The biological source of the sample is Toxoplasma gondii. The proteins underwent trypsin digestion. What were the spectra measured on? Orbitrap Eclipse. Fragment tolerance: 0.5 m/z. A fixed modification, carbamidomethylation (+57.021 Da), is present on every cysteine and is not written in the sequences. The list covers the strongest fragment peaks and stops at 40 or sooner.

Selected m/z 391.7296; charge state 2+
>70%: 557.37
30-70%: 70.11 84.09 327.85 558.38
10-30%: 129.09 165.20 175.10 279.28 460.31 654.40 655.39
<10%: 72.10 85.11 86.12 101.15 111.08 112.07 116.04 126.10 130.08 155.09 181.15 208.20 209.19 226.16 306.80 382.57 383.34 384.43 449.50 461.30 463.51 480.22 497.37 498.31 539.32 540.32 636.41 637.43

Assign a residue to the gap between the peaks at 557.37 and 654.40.
Spacing 97.03 -> proline (P), residue mass 97.05.

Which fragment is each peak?
70.11 = imm P, 86.12 = imm L/I, 101.15 = a1, 175.10 = y1, 208.20 = b2-H2O, 226.16 = b2, 279.28 = y5++, 327.85 = y6++, 460.31 = y4, 461.30 = y4 isotope, 539.32 = y5-H2O, 540.32 = y5-NH3, 557.37 = y5, 558.38 = y5 isotope, 636.41 = y6-H2O, 654.40 = y6, 655.39 = y6 isotope

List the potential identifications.
KPPGLDR
Assignment confidence: 0.98

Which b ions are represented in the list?
b2.

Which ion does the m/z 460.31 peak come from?
Ion y4 is the peak at m/z 460.31: the last 4 residues (GLDR), charge 1+.

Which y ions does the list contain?
y1, y4, y5 and y6.

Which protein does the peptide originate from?
Bacterial surface antigen (D15) domain-containing protein (TGME49_205570, A0A125YGM2), residues 201 to 207.